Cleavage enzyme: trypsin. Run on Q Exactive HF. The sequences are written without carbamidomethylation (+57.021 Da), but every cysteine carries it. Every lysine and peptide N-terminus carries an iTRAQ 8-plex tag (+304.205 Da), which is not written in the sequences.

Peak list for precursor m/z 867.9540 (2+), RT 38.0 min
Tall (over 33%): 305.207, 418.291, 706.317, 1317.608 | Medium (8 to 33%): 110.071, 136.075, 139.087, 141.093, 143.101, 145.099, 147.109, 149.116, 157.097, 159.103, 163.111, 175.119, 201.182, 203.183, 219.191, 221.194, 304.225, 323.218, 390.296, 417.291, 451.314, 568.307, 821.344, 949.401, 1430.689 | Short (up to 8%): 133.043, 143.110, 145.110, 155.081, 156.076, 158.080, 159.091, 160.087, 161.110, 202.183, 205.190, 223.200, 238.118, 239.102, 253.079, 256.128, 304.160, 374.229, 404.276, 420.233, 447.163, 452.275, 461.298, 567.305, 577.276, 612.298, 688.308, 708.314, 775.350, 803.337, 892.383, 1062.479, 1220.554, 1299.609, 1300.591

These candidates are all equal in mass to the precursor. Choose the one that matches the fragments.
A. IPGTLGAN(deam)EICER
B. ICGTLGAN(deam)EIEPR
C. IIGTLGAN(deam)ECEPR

A, i.e. IPGTLGAN(deam)EICER.

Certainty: very high, 99%
Labelled peaks: {"418.291": "b1", "1317.608": "y12", "706.317": "y5", "390.296": "a1", "175.119": "y1", "821.344": "y6", "949.401": "y8", "577.276": "y4", "1300.591": "y12-17", "155.081": "internal PG", "256.128": "internal PGT", "1220.554": "y11", "688.308": "y5-18", "238.118": "internal PGT-18", "803.337": "y6-18", "447.163": "y3-17", "1062.479": "y9", "892.383": "y7", "133.043": "immonium C(cam)", "304.160": "y2"}